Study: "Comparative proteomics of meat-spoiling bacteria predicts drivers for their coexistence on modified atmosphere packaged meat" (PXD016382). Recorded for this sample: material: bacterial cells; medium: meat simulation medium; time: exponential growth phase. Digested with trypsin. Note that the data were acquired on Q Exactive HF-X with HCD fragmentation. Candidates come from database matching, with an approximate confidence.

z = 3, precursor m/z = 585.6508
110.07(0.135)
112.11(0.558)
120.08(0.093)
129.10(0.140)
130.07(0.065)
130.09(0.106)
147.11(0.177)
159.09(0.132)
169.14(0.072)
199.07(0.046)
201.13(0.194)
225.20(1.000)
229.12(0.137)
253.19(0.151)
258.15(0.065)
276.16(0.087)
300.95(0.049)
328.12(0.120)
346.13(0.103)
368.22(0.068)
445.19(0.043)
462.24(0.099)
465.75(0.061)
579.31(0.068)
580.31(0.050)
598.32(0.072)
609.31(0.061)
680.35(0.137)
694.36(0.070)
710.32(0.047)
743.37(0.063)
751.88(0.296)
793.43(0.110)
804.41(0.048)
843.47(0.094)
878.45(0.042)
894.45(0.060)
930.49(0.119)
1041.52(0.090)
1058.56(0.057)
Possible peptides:
#1 [Delta:H(2)C(2)]-LIDTEVQHLAFWEK (0.85)
Explained intensity: 90%
Organism: Leuconostoc gelidum
Marked peaks:
110.07(0.135) "H immonium"
112.11(0.558) "a1"
120.08(0.093) "F immonium"
129.10(0.140) "y1-18"
130.07(0.065) "unknown"
130.09(0.106) "y1-17"
147.11(0.177) "y1"
159.09(0.132) "W immonium"
169.14(0.072) "unknown"
199.07(0.046) "unknown"
201.13(0.194) "ID-28 internal"
225.20(1.000) "a2"
229.12(0.137) "ID internal"
253.19(0.151) "b2"
258.15(0.065) "y2-18"
276.16(0.087) "y2"
300.95(0.049) "unknown"
328.12(0.120) "DTE-18 internal"
346.13(0.103) "DTE internal"
368.22(0.068) "b3"
445.19(0.043) "DTEV internal"
462.24(0.099) "y3"
465.75(0.061) "y7(2+)"
579.31(0.068) "y9(2+)"
580.31(0.050) "b5-18"
598.32(0.072) "b5"
609.31(0.061) "y4"
680.35(0.137) "y5"
694.36(0.070) "y11(2+)"
710.32(0.047) "unknown"
743.37(0.063) "y12-17(2+)"
751.88(0.296) "y12(2+)"
793.43(0.110) "y6"
804.41(0.048) "unknown"
843.47(0.094) "unknown"
878.45(0.042) "unknown"
894.45(0.060) "unknown"
930.49(0.119) "y7"
1041.52(0.090) "y8-17"
1058.56(0.057) "y8"